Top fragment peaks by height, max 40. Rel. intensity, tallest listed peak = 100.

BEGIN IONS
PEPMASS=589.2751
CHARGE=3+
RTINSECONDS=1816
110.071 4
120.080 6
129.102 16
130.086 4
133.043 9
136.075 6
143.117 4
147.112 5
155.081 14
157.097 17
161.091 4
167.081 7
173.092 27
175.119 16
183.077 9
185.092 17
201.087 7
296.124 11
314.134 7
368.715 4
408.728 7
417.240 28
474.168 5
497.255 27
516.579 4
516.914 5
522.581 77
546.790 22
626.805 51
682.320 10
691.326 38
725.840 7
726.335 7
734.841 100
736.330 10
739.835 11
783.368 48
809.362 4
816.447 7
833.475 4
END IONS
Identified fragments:
  133.043 C(cam) immonium
  155.081 internal-PG
  157.097 internal-PS-CO
  167.081 internal-PS-H2O
  173.092 a2
  175.119 y1
  183.077 b2-H2O
  185.092 internal-PS
  201.087 b2
  296.124 internal-PSE-H2O
  314.134 internal-PSE
  368.715 y7++
  408.728 y8-NH3++
  417.240 y8++
  474.168 internal-PSEC[Carbamidomethyl]
  497.255 y9++
  522.581 y14+++
  546.790 y10++
  626.805 y11++
  682.320 y12-H2O++
  691.326 y12++
  725.840 y13-H2O++
  726.335 y13-NH3++
  734.841 y13++
  783.368 y14++
  816.447 y8-NH3
  833.475 y8
ID: EAPSEC[Carbamidomethyl]VC[Carbamidomethyl]PPGPPGRR
Probability correct: 99%
PTMs: carbamidomethylation on C6 and carbamidomethylation on C8 | Monoisotopic mass: 1764.8036 Da | Precursor error: -0.1 ppm | Explained intensity: 88% | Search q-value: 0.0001 | Protein match: Collagen alpha-1(XXIII) chain (COL23A1, Q86Y22) | Organism: Homo sapiens | Neutral mass: 1764.803 Da | Stretches of unproven order: E1-A2, P10-R15

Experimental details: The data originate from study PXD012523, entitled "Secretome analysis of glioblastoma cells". The origin of the sample is Homo sapiens. The study asks which proteins glioblastoma cells secrete under hypoxia in a PERK-dependent way. Conditioned serum-free media from LN308 cells were collected after 72 h under hypoxia or normoxia, with or without the PERK inhibitor GSK2606414, and analysed by label-free shotgun proteomics. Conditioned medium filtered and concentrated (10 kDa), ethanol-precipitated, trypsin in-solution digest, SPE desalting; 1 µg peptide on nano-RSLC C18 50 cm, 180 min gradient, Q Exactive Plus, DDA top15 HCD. Recorded for this sample: strain: LN308 glioblastoma cell line; material: conditioned medium (secretome); medium: serum-free DMEM; extract: ethanol-precipitated proteins, tryptic digest. Digestion of the proteins employed trypsin. Acquired with HCD fragmentation.